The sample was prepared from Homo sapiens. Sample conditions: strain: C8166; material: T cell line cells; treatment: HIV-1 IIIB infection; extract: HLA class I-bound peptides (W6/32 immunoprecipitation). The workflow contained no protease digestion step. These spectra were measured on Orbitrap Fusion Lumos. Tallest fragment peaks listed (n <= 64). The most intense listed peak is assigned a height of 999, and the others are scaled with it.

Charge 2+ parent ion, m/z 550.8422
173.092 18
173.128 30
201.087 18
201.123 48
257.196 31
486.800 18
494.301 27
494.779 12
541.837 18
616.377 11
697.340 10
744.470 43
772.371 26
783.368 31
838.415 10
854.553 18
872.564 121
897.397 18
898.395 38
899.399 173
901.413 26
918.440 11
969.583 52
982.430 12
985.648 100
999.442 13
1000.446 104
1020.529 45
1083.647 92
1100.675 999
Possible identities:
#1 DIKKRLSQL 99%
Modifications: none
Molecular formula: C48H89N15O14
Calculated monoisotopic mass: 1099.6713 Da
Explained intensity: 65%
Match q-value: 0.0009
Species: Homo sapiens
Explained peaks: y5 = 616.38, y6 = 744.47, y7 = 872.56, y8 = 985.65, b8 = 969.58, y7-H2O = 854.55, a2 = 201.12, precursor-H2O++ = 541.84, precursor = 1100.68